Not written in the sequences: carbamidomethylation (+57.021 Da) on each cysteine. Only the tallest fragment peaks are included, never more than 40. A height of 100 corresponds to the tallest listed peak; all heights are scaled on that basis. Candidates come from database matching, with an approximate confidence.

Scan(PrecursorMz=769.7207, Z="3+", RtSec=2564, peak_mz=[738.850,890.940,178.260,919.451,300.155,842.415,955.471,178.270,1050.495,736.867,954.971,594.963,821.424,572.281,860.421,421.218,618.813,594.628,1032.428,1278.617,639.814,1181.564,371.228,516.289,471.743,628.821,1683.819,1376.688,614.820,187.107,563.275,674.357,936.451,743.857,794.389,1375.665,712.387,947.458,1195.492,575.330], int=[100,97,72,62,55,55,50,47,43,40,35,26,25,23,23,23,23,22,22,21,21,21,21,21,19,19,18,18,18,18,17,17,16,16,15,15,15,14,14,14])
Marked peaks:
ion	m/z
y8	860.421
y9	947.458
y11	1181.564
y12	1278.617
y12(2+)	639.814
y13	1375.665
y14(2+)	736.867
y17	1683.819
y17(2+)	842.415
y18(2+)	890.940
y19(2+)	919.451
y20(2+)	954.971
b3	300.155
y20(2+) M+1	955.471
Match: LADVAGPPGGPPPPHSPYSGPPSR, very likely
Chemical formula: C104H155N29O31; Matched intensity: 44%; Cleavages seen: 11 of 23; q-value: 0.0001; From protein: SRC kinase signaling inhibitor 1 (SRCIN1, A0A8I5NPQ5); Neutral mass: 2306.140 Da
Apparently also in the isolation window: RLTGFHETSNINDFSAGVANR, 3+, precursor 769.38. Ions: y5 516.289, b5 575.330, y7 674.357, b6 712.387, y8 821.424, y9 936.451, y10 1050.495

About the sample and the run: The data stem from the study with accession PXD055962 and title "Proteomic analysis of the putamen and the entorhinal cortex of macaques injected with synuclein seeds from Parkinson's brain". Conditions of this sample: organism: Papio (baboon). The enzyme used for digestion was trypsin. MS instrument: Orbitrap Fusion Lumos | fragmentation: HCD.